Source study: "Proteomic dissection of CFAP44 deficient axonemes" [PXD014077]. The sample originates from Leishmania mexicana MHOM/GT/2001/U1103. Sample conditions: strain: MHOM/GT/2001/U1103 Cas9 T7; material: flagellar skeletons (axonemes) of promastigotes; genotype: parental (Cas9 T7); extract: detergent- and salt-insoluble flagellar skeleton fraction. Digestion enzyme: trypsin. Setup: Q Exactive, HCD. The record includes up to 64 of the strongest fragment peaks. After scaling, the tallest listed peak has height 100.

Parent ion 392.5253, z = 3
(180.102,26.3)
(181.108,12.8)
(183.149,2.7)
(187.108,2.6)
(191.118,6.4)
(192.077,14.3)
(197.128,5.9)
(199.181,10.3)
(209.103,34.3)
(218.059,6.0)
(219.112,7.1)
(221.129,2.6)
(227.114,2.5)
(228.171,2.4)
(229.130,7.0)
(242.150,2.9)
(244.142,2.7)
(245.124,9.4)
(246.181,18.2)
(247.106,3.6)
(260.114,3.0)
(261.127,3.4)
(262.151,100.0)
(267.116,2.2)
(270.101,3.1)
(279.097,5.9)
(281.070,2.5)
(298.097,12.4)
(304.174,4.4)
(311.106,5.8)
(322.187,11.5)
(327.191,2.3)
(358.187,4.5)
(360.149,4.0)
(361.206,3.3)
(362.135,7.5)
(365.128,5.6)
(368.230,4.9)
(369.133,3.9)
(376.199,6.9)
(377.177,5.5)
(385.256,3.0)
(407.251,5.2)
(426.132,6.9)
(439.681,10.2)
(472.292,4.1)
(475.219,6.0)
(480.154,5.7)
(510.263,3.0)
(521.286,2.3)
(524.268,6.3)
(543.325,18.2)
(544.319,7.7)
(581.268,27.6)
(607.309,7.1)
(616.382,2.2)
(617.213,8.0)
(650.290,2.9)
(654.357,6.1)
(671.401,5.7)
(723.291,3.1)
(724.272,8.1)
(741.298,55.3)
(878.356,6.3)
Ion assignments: y2 = 262.15; y3 = 377.18; y5 = 581.27; y6 = 741.30; y7 = 878.36; y7++ = 439.68; y2-H2O = 244.14; y2-NH3 = 245.12; y3-NH3 = 360.15; y6-H2O = 723.29; y6-NH3 = 724.27; a2 = 199.18; AH-CO internal = 181.11; AH internal = 209.10; C[+57.0215]G internal = 218.06; HC[+57.0215]-CO internal = 270.10; HC[+57.0215] internal = 298.10; LAH internal = 322.19; C[+57.0215]GF internal = 365.13; AHC[+57.0215] internal = 369.13; C[+57.0215]GFD internal = 480.15
Suggested sequence: ILAHC[+57.0215]GFDSR, 0.99
Chemical formula: C50H78N16O15S
Calculated mass: 1174.5553 Da
Precursor mass error: -1.1 ppm
Share of listed intensity explained: 57%
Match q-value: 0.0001
Taxon: Leishmania mexicana
Order not shown by the fragments: I1-A3, G6-F7, S9-R10